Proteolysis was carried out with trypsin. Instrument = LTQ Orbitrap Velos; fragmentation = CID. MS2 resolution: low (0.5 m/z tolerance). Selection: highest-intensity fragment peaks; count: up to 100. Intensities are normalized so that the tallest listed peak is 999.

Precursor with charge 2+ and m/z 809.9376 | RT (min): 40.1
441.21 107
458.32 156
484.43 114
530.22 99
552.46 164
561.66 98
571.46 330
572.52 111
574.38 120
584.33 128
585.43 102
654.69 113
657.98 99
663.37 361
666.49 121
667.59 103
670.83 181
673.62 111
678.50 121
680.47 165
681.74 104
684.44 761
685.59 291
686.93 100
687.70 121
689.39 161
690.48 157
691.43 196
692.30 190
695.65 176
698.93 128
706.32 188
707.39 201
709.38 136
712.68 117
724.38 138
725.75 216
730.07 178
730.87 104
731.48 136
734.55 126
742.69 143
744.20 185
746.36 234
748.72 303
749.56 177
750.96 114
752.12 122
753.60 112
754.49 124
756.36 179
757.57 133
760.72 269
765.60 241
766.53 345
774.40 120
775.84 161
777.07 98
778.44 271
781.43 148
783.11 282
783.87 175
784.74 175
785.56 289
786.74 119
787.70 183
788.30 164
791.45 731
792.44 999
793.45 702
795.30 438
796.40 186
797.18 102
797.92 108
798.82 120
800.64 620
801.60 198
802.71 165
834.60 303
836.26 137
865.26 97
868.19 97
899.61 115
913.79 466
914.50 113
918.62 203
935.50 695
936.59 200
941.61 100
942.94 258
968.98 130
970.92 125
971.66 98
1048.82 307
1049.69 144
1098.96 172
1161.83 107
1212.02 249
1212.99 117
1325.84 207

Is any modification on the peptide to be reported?
No, there is none to report.

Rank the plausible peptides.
{"ISKEILTQGQINSTS": "confident, 99%"}

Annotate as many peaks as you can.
{"b4": 458.32, "b5": 571.46, "b5 13C": 572.52, "b6-H2O": 666.49, "b6": 684.44, "b6 13C": 685.59, "y7": 706.32, "b7": 785.56, "b7 13C": 786.74, "prec-H2O++": 800.64, "y8": 834.60, "b8": 913.79, "y9": 935.50, "y9 13C": 936.59, "y10": 1048.82, "y10 13C": 1049.69, "y11": 1161.83, "b12": 1325.84}